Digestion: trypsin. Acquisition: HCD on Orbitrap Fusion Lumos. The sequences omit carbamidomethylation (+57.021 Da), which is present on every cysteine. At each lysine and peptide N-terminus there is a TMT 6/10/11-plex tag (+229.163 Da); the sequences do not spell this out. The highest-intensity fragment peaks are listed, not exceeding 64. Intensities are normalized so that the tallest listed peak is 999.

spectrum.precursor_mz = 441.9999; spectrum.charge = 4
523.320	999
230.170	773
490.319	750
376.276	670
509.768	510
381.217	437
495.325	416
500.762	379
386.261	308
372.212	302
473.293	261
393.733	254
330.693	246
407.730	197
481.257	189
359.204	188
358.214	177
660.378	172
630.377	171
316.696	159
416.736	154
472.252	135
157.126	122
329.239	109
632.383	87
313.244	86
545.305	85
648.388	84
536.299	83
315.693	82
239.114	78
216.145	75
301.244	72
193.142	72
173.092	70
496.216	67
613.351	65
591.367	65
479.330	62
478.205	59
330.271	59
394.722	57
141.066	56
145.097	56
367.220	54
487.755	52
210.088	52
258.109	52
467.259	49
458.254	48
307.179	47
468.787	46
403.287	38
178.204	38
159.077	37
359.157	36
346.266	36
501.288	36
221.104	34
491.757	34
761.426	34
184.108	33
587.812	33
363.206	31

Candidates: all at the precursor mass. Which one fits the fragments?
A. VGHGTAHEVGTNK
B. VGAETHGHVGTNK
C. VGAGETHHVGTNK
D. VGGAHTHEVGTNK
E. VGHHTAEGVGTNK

E, which is VGHHTAEGVGTNK. Matching the b and y ions to the spectrum gives 9 for A, 8 for B, 8 for C, 9 for D and 16 for E.

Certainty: confident
Marked peaks:
| m/z | ion |
|---|---|
| 376.276 | y1 +K |
| 490.319 | y2 +N |
| 591.367 | y3 +T |
| 648.388 | y4 +G |
| 467.259 | y7^2 +EGV |
| 329.239 | b1 +V |
| 386.261 | b2 +G |
| 523.320 | b3 +H |
| 660.378 | b4 +H |
| 330.693 | b4^2 |
| 761.426 | b5 +T |
| 381.217 | b5^2 |
| 416.736 | b6^2 +A |
| 481.257 | b7^2 +E |
| 509.768 | b8^2 +G |
| 587.812 | b10^2 +VG |
| 473.293 | y2-NH3 |
| 630.377 | y4-H2O |
| 315.693 | y4-H2O^2 |
| 458.254 | y7-H2O^2 |
| 372.212 | b5-H2O^2 |
| 407.730 | b6-H2O^2 |
| 472.252 | b7-H2O^2 |
| 500.762 | b8-H2O^2 |
| 301.244 | a1 |
| 495.325 | a3 |
| 632.383 | a4 |
| 141.066 | int. GT-H2O |
| 145.097 | int. TA-CO |
| 159.077 | int. GT |
| 173.092 | int. TA |
| 221.104 | int. HT-H2O |
| 239.114 | int. HT |
| 258.109 | int. AEG |
| 359.157 | int. TAEG |
| 230.170 | intact tag |